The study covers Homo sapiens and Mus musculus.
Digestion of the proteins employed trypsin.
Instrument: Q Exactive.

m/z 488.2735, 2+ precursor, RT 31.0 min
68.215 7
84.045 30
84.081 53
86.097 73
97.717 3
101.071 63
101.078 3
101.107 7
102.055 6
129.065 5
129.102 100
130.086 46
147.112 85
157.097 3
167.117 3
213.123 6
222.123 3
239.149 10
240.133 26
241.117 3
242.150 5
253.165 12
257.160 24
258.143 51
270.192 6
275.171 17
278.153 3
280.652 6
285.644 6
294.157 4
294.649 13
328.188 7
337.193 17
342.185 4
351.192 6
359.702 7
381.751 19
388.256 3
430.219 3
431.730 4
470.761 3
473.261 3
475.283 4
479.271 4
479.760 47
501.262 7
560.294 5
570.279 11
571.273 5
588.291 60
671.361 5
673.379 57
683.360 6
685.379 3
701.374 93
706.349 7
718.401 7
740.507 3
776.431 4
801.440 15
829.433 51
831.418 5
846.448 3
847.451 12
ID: LRC[Carbamidomethyl]ASIQK (very high)
Mods: carbamidomethylation on C3
Elemental formula: C40H74N14O12S
Monoisotopic mass: 974.5331 Da
Precursor error: -0.7 ppm
Intensity explained: 84%
Bonds covered: 7 of 7
From protein: Albumin (ALB, P02769)
Residues: 221-228
Taxon: Bos taurus
Residues whose order the peaks leave open: none
Marked peaks: y1 147.11, y2 275.17, y3 388.26, y4 475.28, y6 706.35, y7++ 431.73, b2 270.19, b3 430.22, b4 501.26, b5 588.29, b5++ 294.65, b6 701.37, b6++ 351.19, b7 829.43, y1-H2O 129.10, y1-NH3 130.09, y2-H2O 257.16, y2-NH3 258.14, b2-NH3 253.17, b5-H2O 570.28, b5-H2O++ 285.64, b6-H2O 683.36, b6-H2O++ 342.19, a4 473.26, a5 560.29, a6 673.38, a7 801.44, prec-H2O++ 479.27, prec-NH3++ 479.76, internal-IQ 242.15, imm Q-NH3 84.05, imm K-NH3 84.08, imm L/I 86.10, imm Q 101.07, imm K 101.11